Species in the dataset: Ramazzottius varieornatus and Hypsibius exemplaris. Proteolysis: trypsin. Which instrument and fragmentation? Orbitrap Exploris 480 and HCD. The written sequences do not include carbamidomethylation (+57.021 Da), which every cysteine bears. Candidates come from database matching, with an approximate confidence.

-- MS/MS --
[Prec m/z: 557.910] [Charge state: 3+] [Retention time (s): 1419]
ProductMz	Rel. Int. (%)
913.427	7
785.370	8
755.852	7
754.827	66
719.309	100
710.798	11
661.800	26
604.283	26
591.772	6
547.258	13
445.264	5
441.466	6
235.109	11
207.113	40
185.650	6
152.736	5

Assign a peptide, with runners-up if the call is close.
1. YADDNYQNQDNRR (prob. 99%)

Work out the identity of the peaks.
y3 at 445.26 | y8++ at 547.26 | y9++ at 604.28 | y10++ at 661.80 | y11++ at 719.31 | y12++ at 754.83 | b2 at 235.11 | y6-NH3 at 785.37 | y7-NH3 at 913.43 | y11-NH3++ at 710.80 | a2 at 207.11

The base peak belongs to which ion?
m/z 719.309 represents y11++, namely the last 11 residues (DDNYQNQDNRR), charge 2+.

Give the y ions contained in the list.
y3, y8, y9, y10, y11 and y12.

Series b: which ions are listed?
b2.